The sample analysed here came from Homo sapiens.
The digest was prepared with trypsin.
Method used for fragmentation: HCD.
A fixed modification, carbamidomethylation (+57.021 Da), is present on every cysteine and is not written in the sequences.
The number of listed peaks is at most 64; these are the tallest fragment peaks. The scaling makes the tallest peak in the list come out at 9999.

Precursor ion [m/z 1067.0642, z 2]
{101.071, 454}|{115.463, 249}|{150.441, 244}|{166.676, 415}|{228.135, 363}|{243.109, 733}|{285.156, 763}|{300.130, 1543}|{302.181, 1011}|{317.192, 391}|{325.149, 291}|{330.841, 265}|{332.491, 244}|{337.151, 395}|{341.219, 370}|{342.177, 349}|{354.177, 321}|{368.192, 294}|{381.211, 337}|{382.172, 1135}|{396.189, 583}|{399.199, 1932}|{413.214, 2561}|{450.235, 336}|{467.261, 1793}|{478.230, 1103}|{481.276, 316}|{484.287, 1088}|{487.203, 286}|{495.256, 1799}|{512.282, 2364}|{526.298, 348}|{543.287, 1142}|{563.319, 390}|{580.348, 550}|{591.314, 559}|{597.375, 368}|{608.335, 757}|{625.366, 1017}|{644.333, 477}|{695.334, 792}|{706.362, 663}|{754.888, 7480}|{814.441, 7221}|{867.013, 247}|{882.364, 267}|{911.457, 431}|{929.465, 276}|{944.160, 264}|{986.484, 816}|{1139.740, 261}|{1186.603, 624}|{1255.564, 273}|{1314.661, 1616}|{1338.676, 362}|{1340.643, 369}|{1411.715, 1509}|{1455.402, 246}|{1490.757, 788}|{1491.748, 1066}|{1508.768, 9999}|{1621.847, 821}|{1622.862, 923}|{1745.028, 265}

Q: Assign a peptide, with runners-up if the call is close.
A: IGNQVLPPGASLGN[Deamidated]GLTPEAAR
Estimated probability: 0.99

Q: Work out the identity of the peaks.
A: y3 317.192, y5 543.287, y6 644.333, y8 814.441, y9 929.465, y10 986.484, y12 1186.603, y14 1314.661, y15 1411.715, y15²⁺ 706.362, y16 1508.768, y16²⁺ 754.888, y17 1621.847, b3 285.156, b4 413.214, b5 512.282, b6 625.366, y9-H2O 911.457, y16-H2O 1490.757, y16-NH3 1491.748, b4-NH3 396.189, b5-NH3 495.256, b6-NH3 608.335, a5 484.287, a6 597.375, int QV 228.135, int NQ 243.109, int GNQ 300.130, int QVL 341.219, int NQV 342.177, int GNQV 399.199, Imm-Q 101.071, y17 M+1 1622.862